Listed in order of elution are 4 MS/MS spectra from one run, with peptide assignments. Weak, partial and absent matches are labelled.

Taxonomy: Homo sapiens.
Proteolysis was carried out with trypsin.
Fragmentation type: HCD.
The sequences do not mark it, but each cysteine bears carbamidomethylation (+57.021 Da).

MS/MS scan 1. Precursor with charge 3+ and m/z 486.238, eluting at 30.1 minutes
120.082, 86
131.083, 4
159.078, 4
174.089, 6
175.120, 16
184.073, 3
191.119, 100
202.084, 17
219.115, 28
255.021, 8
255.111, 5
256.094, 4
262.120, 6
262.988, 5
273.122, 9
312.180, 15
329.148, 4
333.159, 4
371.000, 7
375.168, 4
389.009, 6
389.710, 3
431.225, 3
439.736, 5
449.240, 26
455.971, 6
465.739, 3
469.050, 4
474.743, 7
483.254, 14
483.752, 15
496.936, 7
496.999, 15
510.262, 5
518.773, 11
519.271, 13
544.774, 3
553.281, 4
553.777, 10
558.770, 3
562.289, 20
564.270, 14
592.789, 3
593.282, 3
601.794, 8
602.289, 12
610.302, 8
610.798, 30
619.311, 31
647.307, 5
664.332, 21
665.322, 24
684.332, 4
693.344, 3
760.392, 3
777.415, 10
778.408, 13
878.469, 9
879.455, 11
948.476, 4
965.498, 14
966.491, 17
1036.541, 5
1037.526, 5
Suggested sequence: AFNSASTLTN[+0.9840]HHR (prob. 55%); else AFN[+0.9840]SASTLTNHHR (prob. 30%); else AFNSASTLTNHHR as its M+1 isotope (prob. 10%)
Measured neutral mass: 1455.692 Da
Marked peaks (first sequence): 175.120 = y1; 312.180 = y2; 449.240 = y3; 564.270 = y4; 665.322 = y5; 778.408 = y6; 389.710 = y6^2+; 879.455 = y7; 966.491 = y8; 483.752 = y8^2+; 1037.526 = y9; 519.271 = y9^2+; 693.344 = y12^2+; 219.115 = b2; 333.159 = b3; 647.307 = y5-H2O; 760.392 = y6-H2O; 431.225 = y7-H2O^2+; 948.476 = y8-H2O; 474.743 = y8-H2O^2+; 510.262 = y9-H2O^2+; 553.777 = y10-H2O^2+; 610.798 = y11-H2O^2+; 684.332 = y12-H2O^2+; 191.119 = a2; 131.083 = internal SA-CO; 159.078 = internal SA; 174.089 = internal NS-CO; 184.073 = internal NS-H2O; 202.084 = internal NS; 255.111 = internal NSA-H2O; 262.120 = internal FN; 273.122 = internal NSA; 120.082 = F immonium

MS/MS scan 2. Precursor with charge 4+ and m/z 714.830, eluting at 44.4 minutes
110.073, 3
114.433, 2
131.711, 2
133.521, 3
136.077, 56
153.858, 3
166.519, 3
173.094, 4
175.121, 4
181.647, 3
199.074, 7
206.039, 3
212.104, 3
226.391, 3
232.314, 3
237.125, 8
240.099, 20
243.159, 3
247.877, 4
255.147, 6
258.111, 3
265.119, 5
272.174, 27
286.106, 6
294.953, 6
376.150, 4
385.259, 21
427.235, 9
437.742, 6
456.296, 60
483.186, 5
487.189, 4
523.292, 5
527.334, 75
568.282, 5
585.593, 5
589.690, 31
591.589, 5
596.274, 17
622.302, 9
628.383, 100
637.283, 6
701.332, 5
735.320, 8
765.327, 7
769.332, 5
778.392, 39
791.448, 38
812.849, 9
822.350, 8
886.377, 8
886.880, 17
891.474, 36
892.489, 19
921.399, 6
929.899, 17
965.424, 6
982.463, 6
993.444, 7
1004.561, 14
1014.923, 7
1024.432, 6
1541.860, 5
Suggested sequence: Q[+0.9840]QENIYSHLDEESSESSTYTAALPR (prob. 65%); else QQ[+0.9840]ENIYSHLDEESSESSTYTAALPR (prob. 15%); else QQEN[+0.9840]IYSHLDEESSESSTYTAALPR (prob. 5%); else none of these (prob. 15%)
Too few site-determining ions to place the modification firmly.
Measured neutral mass: 2855.291 Da
Marked peaks (first sequence): 175.121 = y1; 272.174 = y2; 385.259 = y3; 456.296 = y4; 527.334 = y5; 628.383 = y6; 791.448 = y7; 892.489 = y8; 258.111 = b2; 255.147 = y2-NH3; 437.742 = y8-H2O^2+; 240.099 = b2-H2O; 483.186 = b4-H2O; 596.274 = b5-H2O; 735.320 = b12-H2O^2+; 822.350 = b14-H2O^2+; 886.880 = b15-H2O^2+; 1024.432 = b18-H2O^2+; 173.094 = internal TA; 237.125 = internal TY-CO; 265.119 = internal TY; 110.073 = H immonium; 136.077 = Y immonium

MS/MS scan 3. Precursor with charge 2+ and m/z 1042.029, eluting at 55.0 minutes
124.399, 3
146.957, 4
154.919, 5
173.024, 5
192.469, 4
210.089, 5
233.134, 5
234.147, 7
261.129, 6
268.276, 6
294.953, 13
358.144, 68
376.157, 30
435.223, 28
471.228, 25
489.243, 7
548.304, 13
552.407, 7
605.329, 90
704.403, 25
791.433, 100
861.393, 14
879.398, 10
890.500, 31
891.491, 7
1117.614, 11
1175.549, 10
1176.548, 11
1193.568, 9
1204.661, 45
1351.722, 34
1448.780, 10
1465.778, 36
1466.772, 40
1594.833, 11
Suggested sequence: EVM[+15.9949]LENFSNLVSVGLSNSK (prob. 99%)
Elemental formula: C89H147N23O32S
Theoretical neutral mass: 2082.0303 Da
Matched intensity: 89%
Measured neutral mass: 2082.043 Da
Marked peaks: 234.147 = y2; 435.223 = y4; 548.304 = y5; 605.329 = y6; 704.403 = y7; 791.433 = y8; 890.500 = y9; 1204.661 = y12; 1351.722 = y13; 1465.778 = y14; 1594.833 = y15; 376.157 = b3; 489.243 = b4; 879.398 = b7; 1193.568 = b10; 358.144 = b3-H2O; 471.228 = b4-H2O; 861.393 = b7-H2O; 1175.549 = b10-H2O; 233.134 = internal M[+15.9949]L-CO; 261.129 = internal M[+15.9949]L; 1176.548 = b10-H2O isotope; 1466.772 = y14 isotope

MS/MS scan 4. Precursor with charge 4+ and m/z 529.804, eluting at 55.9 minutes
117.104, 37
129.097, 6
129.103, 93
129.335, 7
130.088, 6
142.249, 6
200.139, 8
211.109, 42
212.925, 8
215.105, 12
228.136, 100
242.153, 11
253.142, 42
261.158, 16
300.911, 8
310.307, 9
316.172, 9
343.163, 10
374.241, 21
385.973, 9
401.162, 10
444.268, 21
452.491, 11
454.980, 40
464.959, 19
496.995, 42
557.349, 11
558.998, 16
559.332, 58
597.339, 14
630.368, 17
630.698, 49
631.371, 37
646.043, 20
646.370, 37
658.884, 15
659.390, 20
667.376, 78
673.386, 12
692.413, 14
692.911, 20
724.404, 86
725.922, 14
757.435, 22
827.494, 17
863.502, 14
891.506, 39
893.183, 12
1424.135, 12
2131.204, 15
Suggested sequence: VQVDVKMAILQIM[+15.9949]KELNK (prob. 98%)
Elemental formula: C93H166N24O27S2
Theoretical neutral mass: 2115.1796 Da
Matched intensity: 48%
Measured neutral mass: 2115.187 Da
Marked peaks: 261.158 = y2; 374.241 = y3; 631.371 = y5; 891.506 = y7; 658.884 = y11^2+; 724.404 = y12^2+; 558.998 = y14^3+; 597.339 = y15^3+; 630.368 = y16^3+; 228.136 = b2; 129.103 = y1-H2O; 130.088 = y1-NH3; 692.413 = y12-CH4SO^2+; 211.109 = b2-NH3; 200.139 = a2; 316.172 = internal MAI; 343.163 = internal QVD; 444.268 = internal KMAI; 659.390 = y11^2+ isotope; 692.911 = y12-CH4SO^2+ isotope